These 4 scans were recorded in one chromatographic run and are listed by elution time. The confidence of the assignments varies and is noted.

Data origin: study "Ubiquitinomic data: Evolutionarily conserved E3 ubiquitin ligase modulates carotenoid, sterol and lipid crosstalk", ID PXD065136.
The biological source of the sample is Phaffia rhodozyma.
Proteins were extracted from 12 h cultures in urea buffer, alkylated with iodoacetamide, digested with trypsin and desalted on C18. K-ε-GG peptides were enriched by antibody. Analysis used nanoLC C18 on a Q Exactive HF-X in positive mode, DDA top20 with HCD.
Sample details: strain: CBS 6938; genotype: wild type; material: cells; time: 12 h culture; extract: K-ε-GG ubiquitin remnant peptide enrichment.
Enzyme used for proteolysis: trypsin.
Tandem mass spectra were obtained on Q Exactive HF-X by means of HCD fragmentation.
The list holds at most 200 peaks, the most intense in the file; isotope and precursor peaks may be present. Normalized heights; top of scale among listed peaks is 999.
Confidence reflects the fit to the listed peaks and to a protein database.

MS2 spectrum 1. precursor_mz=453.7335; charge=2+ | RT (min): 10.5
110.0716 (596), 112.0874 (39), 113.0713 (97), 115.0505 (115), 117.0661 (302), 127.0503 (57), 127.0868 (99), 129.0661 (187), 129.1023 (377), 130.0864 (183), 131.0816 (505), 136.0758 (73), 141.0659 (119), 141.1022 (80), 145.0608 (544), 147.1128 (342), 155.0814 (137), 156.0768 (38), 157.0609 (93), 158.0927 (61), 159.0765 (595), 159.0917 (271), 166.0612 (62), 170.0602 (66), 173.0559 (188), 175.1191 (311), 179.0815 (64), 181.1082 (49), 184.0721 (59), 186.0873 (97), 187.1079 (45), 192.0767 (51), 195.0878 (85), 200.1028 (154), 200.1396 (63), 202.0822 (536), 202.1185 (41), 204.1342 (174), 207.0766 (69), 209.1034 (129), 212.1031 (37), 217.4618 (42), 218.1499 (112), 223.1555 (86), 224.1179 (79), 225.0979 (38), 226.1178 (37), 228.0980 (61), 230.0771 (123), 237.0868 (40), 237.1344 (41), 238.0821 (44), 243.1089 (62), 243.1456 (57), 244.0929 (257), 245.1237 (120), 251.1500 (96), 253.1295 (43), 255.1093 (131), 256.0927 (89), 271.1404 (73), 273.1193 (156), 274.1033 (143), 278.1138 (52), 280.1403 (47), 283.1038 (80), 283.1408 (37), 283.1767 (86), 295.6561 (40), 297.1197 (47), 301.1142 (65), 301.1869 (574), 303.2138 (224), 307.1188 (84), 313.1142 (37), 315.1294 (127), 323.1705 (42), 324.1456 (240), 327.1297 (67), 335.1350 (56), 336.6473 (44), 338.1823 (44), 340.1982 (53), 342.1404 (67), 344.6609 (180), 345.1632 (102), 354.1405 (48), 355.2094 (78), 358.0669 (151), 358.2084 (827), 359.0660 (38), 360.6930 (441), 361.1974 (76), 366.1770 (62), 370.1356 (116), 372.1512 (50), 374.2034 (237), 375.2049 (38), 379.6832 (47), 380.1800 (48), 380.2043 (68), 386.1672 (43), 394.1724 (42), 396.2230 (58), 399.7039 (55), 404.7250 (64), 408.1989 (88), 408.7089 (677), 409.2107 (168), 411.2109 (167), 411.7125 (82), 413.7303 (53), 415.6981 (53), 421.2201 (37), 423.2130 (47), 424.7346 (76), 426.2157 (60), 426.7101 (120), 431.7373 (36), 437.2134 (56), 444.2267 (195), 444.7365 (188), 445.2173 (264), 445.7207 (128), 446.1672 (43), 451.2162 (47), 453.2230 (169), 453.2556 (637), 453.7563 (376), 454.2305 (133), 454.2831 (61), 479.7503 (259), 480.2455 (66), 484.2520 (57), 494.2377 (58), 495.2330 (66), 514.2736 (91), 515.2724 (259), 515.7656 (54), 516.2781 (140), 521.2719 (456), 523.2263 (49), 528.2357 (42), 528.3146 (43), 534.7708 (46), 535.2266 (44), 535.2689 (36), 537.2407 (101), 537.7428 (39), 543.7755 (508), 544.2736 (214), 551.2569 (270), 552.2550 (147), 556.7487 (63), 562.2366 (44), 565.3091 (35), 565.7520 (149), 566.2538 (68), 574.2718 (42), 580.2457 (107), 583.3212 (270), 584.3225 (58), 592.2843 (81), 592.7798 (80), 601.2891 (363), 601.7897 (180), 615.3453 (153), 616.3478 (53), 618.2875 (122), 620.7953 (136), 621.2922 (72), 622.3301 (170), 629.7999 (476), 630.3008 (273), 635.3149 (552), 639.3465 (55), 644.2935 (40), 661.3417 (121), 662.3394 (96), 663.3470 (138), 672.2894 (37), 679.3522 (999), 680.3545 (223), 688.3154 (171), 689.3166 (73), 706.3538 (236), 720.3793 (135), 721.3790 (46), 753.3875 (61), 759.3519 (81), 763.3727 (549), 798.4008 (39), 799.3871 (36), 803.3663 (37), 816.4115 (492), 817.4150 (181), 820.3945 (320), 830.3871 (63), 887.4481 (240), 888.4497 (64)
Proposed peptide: WHVEHAK
Confidence: very likely
Monoisotopic mass: 905.4508 Da; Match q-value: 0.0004
Peak annotations:
immonium H 110.0716
y1-H2O 129.1023
y1-NH3 130.0864
y1 147.1128
immonium W 159.0917
y2-H2O 200.1396
y2 218.1499
b2 324.1456
y3-NH3 338.1823
y3 355.2094
y6++ 360.6930
y6++ isotope 361.1974
b3 423.2130
parent-NH3++ 445.2173
parent-NH3++ isotope 445.7207
y4 484.2520
y5-H2O 565.3091
y5 583.3212
y5 isotope 584.3225
y6 720.3793
y6 isotope 721.3790

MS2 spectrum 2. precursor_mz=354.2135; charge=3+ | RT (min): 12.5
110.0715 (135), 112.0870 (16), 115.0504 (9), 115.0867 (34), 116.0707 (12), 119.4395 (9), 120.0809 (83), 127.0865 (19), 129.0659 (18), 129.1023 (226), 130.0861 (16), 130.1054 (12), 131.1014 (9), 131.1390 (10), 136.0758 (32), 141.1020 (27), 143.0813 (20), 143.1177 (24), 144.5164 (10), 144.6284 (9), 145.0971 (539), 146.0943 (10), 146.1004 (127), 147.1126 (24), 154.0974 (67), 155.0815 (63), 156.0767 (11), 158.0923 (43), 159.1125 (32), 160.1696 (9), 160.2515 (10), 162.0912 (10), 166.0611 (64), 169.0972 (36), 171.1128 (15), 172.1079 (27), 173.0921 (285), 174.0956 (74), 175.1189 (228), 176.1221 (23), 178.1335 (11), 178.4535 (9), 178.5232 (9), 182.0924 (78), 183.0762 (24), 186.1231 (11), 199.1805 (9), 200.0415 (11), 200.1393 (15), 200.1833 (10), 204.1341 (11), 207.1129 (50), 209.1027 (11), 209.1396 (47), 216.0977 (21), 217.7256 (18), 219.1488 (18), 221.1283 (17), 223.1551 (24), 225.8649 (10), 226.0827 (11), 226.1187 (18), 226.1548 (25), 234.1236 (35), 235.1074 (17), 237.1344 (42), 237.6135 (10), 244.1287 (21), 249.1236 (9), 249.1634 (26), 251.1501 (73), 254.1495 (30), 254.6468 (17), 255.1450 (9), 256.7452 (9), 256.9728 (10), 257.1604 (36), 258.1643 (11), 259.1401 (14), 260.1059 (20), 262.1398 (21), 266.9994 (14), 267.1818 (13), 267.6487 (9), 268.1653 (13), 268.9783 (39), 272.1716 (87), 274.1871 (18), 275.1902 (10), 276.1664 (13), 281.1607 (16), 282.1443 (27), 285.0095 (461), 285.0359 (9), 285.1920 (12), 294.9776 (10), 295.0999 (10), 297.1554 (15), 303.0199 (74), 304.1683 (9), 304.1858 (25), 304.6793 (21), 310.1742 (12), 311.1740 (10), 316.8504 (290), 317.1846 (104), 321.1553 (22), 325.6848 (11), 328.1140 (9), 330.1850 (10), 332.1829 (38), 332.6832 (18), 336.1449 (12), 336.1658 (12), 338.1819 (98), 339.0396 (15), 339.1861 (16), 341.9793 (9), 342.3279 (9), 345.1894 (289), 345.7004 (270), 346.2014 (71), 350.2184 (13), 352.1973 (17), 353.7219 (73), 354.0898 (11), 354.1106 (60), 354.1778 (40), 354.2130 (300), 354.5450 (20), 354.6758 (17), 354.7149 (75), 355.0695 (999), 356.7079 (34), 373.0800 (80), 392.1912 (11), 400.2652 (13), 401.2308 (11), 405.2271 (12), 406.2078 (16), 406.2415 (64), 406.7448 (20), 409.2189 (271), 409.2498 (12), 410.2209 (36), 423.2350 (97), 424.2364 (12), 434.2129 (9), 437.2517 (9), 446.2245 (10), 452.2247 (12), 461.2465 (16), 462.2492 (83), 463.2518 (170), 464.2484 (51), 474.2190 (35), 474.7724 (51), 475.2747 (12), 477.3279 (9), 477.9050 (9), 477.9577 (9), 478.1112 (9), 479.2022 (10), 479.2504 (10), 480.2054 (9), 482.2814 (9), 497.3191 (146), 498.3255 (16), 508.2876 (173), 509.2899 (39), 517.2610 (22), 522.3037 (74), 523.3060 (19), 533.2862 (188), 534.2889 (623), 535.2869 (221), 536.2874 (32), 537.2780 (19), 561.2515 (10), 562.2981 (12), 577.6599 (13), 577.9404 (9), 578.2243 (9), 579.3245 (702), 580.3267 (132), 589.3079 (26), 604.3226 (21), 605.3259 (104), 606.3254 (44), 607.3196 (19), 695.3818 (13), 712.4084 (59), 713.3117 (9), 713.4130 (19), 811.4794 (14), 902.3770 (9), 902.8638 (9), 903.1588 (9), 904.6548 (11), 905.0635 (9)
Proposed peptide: KGATFGKPVR
Confidence: likely
Peak annotations:
immonium R-NH3 112.0870
b3-H2O++ 120.0809
y1-NH3 158.0923
b2-NH3 169.0972
y1 175.1189
y1 isotope 176.1221
b2 186.1231
b3 257.1604
b3 isotope 258.1643
y2 274.1871
b7++ 345.7004
b7++ isotope 346.2014
parent+++ 354.2130
parent+++ isotope 354.5450
b6 562.2981
Probable second peptide in the scan: IHVSQPKPR [z=3] - b2 251.1501, y2 272.1716, b3 350.2184, y3 400.2652, b4 437.2517, y4 497.3191, y6 712.4084, y7 811.4794

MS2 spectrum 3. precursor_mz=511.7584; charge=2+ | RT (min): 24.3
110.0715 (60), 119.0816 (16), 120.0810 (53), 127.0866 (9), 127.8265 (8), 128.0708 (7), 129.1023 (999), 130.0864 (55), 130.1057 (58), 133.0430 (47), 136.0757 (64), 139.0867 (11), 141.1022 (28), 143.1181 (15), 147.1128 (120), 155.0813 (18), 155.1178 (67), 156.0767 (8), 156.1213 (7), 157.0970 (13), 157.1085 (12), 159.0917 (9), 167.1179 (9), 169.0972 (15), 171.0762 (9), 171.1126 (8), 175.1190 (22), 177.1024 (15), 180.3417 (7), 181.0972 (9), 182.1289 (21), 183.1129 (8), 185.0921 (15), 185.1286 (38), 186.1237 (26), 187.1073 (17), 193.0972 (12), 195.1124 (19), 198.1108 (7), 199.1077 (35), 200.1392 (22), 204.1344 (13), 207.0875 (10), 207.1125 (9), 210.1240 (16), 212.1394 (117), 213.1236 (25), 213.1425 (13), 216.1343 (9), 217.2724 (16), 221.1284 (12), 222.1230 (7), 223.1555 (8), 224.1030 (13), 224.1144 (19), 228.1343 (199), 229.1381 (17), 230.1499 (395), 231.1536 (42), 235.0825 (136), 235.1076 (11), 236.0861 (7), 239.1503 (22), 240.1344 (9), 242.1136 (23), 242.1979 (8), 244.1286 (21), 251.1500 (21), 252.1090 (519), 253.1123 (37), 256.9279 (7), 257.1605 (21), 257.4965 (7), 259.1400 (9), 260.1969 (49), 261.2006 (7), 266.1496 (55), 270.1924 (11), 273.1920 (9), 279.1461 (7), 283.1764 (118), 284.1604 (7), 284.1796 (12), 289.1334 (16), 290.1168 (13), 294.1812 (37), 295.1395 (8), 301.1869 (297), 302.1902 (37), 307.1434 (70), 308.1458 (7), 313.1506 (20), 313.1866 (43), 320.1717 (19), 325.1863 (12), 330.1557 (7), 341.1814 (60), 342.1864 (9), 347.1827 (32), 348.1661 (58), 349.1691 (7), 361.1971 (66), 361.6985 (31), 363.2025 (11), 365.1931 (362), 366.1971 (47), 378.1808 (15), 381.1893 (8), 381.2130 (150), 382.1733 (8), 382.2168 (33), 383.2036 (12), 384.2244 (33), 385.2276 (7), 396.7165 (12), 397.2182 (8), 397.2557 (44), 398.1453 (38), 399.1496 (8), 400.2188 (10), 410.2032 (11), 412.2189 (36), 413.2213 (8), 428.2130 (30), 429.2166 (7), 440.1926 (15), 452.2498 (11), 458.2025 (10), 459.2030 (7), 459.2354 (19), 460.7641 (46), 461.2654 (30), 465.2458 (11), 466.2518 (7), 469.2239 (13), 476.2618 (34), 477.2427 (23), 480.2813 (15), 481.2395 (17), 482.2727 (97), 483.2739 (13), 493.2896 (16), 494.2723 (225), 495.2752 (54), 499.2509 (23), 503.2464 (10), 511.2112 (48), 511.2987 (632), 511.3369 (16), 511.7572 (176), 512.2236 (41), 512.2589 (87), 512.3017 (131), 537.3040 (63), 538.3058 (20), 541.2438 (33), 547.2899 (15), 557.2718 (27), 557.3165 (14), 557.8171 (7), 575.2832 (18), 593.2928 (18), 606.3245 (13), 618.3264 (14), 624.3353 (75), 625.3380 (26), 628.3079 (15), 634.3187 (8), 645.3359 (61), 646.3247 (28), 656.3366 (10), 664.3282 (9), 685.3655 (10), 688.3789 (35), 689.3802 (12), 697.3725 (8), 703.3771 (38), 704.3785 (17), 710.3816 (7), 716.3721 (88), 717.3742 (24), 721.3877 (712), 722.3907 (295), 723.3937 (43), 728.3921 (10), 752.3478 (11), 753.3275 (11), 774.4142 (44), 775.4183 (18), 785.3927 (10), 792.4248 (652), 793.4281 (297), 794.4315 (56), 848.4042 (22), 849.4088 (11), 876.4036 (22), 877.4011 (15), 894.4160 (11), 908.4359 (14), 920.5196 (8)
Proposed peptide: RLPDYAC[Carbamidomethyl]K
Confidence: very likely
Monoisotopic mass: 1021.5015 Da; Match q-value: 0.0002
Peak annotations:
y1-H2O 129.1023
y1-NH3 130.0864
y1-H2O isotope 130.1057
immonium C(cam) 133.0430
immonium Y 136.0757
y1 147.1128
a2 242.1979
b2 270.1924
y2-H2O 289.1334
y2-NH3 290.1168
y2 307.1434
y2 isotope 308.1458
y3 378.1808
b4-NH3 465.2458
b4 482.2727
b4 isotope 483.2739
parent-NH3++ 503.2464
parent++ 511.7572
parent++ isotope 512.2589
y4 541.2438
b5-NH3 628.3079
b5 645.3359
a6 688.3789
a6 isotope 689.3802
b6 716.3721
b6 isotope 717.3742
y6 753.3275
y7-H2O 848.4042
y7-H2O isotope 849.4088
b7 876.4036
b7 isotope 877.4011
Probable second peptide in the scan: TKAPSGVSFK [z=2] - b2 230.1499, y2 294.1812, b3 301.1869, y3 381.2130, y4 480.2813, y5 537.3040, y6 624.3353, y7 721.3877, b8 728.3921, y8 792.4248, y9 920.5196

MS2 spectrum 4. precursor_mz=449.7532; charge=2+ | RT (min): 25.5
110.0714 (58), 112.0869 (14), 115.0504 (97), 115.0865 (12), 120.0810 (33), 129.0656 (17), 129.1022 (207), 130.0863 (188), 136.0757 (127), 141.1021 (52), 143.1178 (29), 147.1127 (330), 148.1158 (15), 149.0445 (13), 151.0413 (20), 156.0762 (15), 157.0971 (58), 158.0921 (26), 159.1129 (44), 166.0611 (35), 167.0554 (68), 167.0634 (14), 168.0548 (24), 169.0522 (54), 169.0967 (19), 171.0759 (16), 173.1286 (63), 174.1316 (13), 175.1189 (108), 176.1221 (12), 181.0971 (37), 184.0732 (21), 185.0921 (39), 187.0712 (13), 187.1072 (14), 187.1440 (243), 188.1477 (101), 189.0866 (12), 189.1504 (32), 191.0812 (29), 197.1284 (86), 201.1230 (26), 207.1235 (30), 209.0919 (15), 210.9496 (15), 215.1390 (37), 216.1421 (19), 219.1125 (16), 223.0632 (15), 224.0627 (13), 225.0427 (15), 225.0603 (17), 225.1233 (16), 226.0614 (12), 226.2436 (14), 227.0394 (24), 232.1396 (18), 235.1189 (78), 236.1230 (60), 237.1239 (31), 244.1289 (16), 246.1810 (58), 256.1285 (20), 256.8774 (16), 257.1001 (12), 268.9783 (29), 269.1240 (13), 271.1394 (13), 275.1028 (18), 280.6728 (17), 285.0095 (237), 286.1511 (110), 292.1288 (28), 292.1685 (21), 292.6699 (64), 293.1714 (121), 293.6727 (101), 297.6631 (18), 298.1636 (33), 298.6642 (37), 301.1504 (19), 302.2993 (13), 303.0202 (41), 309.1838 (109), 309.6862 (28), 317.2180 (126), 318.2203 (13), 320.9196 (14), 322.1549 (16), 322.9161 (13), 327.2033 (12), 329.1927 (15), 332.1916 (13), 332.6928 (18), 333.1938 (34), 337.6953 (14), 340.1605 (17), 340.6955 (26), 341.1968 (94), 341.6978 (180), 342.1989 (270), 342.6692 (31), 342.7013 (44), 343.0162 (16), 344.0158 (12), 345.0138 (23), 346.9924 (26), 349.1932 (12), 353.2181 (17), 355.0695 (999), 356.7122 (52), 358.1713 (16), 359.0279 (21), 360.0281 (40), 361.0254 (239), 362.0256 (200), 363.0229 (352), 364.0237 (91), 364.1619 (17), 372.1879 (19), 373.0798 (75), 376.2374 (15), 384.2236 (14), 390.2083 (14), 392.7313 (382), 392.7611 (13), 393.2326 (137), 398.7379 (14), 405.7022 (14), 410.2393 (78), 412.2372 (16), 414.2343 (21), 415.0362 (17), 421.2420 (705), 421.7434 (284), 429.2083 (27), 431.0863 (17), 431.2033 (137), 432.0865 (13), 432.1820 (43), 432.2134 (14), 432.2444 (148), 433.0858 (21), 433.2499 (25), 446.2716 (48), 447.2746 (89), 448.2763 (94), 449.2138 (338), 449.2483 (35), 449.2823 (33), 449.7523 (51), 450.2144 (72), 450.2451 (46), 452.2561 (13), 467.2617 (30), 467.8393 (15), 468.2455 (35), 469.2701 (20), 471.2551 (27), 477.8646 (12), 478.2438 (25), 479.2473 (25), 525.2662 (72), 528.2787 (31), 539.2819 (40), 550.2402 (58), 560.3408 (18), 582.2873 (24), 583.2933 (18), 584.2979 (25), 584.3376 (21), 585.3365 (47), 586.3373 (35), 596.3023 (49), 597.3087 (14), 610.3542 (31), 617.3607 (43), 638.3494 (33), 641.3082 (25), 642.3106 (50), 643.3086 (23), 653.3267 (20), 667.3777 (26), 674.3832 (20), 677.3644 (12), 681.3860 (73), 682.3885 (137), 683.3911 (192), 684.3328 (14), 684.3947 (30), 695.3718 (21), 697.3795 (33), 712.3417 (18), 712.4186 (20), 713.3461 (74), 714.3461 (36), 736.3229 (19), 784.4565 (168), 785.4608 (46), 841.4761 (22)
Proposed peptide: [Gln->pyro-Glu]-QIK[GG]DAVK
Confidence: very likely
Monoisotopic mass: 897.4920 Da; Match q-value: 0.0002
Peak annotations:
y1-H2O 129.1022
y1-NH3 130.0863
y1 147.1127
y1 isotope 148.1158
a2 197.1284
b2 225.1233
y2 246.1810
y3 317.2180
y3 isotope 318.2203
y5++ 337.6953
y4-H2O 414.2343
y4 432.2444
y4 isotope 433.2499
parent++ 449.7523
b3 467.2617
b4 582.2873
b4 isotope 583.2933
b5 653.3267
y5 674.3832
Probable second peptide in the scan: SPAYMTAR [z=2] - y1 175.1189, b2 185.0921, b3 256.1285, y4 478.2438, y5 641.3082, y6 712.3417